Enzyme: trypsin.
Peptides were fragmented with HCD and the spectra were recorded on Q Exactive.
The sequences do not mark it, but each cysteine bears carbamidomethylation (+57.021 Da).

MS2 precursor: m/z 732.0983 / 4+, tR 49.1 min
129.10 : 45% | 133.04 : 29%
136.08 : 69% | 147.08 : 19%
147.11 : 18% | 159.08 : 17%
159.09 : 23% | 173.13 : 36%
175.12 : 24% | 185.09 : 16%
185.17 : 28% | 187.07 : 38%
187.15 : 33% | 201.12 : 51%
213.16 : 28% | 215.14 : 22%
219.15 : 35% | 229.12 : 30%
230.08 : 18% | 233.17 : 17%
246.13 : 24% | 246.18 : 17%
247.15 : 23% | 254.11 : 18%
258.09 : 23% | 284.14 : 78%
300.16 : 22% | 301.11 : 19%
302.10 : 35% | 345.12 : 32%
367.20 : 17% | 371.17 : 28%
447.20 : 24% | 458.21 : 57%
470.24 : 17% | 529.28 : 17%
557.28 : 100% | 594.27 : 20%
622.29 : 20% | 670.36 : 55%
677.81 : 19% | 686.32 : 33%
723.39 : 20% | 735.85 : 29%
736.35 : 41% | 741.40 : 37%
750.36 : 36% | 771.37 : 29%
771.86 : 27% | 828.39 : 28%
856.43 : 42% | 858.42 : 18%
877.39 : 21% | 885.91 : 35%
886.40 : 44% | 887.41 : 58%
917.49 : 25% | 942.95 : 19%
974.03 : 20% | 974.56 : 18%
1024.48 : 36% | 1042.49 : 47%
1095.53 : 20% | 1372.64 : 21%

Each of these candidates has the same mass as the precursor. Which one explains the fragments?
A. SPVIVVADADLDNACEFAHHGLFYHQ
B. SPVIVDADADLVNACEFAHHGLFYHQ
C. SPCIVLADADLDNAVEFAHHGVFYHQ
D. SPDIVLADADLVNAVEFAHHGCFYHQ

It is C, SPCIVLADADLDNAVEFAHHGVFYHQ.

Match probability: 0.98
Assignments: 557.28 (b(5)), 284.14 (y(2)), 136.08 (immonium Y), 887.41 (y(7)), 458.21 (b(4)), 670.36 (b(6)), 201.12 (int. DL-CO), 1042.49 (b(10)), 886.40 (y(15)++ isotope), 856.43 (b(8)), 736.35 (y(12)++ isotope), 187.07 (int. AD), 741.40 (b(7)), 750.36 (y(6)), 1024.48 (y(8)), 219.15 (int. VF-CO), 302.10 (int. DAD), 885.91 (y(15)++), 686.32 (y(11)++), 345.12 (b(3)), 229.12 (int. DL), 735.85 (y(12)++), 771.37 (y(13)++), 133.04 (immonium C(cam)), 213.16 (int. IV), 371.17 (int. PCI), 185.17 (int. IV-CO), 828.39 (y(14)++), 447.20 (y(3)), 258.09 (int. PC), 247.15 (int. VF), 300.16 (int. LAD), 877.39 (y(15)-NH3++), 594.27 (y(4)), 723.39 (b(7)-H2O), 147.08 (y(1)), 677.81 (y(11)-NH3++), 230.08 (int. DN), 470.24 (int. PCIV), 529.28 (a(5)), 159.08 (int. AD-CO), 185.09 (b(2))